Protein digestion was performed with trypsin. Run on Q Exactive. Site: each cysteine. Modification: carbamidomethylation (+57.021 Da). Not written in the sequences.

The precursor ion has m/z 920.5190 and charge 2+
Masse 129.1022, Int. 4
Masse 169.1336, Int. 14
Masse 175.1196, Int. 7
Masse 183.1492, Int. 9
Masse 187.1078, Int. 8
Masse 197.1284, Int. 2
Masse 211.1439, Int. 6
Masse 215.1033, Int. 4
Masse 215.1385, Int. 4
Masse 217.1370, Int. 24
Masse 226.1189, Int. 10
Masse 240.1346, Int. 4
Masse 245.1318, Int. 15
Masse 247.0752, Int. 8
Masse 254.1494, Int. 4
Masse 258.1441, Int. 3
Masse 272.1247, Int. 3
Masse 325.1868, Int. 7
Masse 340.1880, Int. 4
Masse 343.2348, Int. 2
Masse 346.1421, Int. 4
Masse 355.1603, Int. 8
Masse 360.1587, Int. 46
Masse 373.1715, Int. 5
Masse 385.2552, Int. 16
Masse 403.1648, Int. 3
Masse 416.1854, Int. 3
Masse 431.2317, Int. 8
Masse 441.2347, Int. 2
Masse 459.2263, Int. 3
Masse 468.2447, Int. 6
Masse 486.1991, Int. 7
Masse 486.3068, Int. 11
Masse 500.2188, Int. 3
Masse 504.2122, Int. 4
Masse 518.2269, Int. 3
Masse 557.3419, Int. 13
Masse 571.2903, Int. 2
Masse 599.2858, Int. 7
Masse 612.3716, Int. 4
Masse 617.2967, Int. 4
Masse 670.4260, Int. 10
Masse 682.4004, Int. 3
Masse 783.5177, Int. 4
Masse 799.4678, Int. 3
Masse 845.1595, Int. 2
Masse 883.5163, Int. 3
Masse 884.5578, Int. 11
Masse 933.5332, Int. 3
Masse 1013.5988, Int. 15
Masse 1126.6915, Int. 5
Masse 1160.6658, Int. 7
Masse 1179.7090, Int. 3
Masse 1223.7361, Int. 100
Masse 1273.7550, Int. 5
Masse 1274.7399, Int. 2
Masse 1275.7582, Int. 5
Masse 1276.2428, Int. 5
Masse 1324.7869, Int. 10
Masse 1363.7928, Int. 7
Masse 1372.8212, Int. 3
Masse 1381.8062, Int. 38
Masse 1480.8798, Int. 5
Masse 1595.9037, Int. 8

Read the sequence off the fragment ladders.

The precursor sits at m/z 920.5190 with charge 2+, so the neutral mass is 1839.023 Da.

We read the y series from the C-terminus, starting from water plus a proton (19.018):
y1 175.1196: +156.1018 = R
y3 385.2552: +210.1356 = a mass that would fit L/I + P
y4 486.3068: +101.0516 = T
y5 557.3419: +71.0351 = A
y6 670.4260: +113.0841 = L/I
y7 783.5177: +113.0917 = L/I
y8 884.5578: +101.0401 = T
y9 1013.5988: +129.0410 = E
y10 1126.6915: +113.0927 = L/I
y11 1223.7361: +97.0446 = P
y12 1324.7869: +101.0508 = T
y13 1381.8062: +57.0193 = G
y14 1480.8798: +99.0736 = V
y15 1595.9037: +115.0239 = D
The last y ion falls 244.13 short of MH+, which corresponds to a mass that would fit F + P, or L/I + M

Reading the b ions from the N-terminus, with a proton (1.007) as the start:
b2 245.1318: +244.1245 = a mass that would fit F + P, or L/I + M
b3 360.1587: +115.0269 = D
b4 459.2263: +99.0676 = V
b6 617.2967: +158.0704 = a mass that would fit A + S, or G + T

So far the sequence reads [244.1245 Da]DVGTPLETLLAT[210.1356 Da]R, with masses in place of the unread parts. I and L are not distinguished.

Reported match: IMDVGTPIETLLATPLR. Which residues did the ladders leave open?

- IM: calculated 244.125, observed 244.1245
- PL: calculated 210.137, observed 210.1356
Whole peptide: calculated 1839.018 Da, measured 1839.023.

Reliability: 99%
Ion assignments:
m/z 175.1196: y1
m/z 385.2552: y3
m/z 486.3068: y4
m/z 557.3419: y5
m/z 670.4260: y6
m/z 783.5177: y7
m/z 884.5578: y8
m/z 1013.5988: y9
m/z 1126.6915: y10
m/z 1223.7361: y11
m/z 612.3716: y11++
m/z 1324.7869: y12
m/z 1381.8062: y13
m/z 1480.8798: y14
m/z 1595.9037: y15
m/z 245.1318: b2
m/z 360.1587: b3
m/z 459.2263: b4
m/z 617.2967: b6
m/z 1363.7928: y13-H2O
m/z 682.4004: y13-H2O++
m/z 599.2858: b6-H2O
m/z 217.1370: a2
m/z 431.2317: a4
m/z 183.1492: int(PI-CO)
m/z 187.1078: int(DV-CO)
m/z 197.1284: int(TL-H2O)
m/z 211.1439: int(PI)
m/z 215.1033: int(DV)
m/z 215.1385: int(TL)
m/z 240.1346: int(VGT-H2O)
m/z 247.0752: int(MD)
m/z 258.1441: int(VGT)
m/z 272.1247: int(DVG)
m/z 346.1421: int(MDV)
m/z 373.1715: int(DVGT)
m/z 403.1648: int(MDVG)
m/z 441.2347: int(TPIE)
Likely co-fragmented peptide: EIPQVLGGLGISILSTSR (2+), giving b3 340.1880, b4 468.2447, y9 933.5332, y12 1160.6658, y13 1273.7550, y14 1372.8212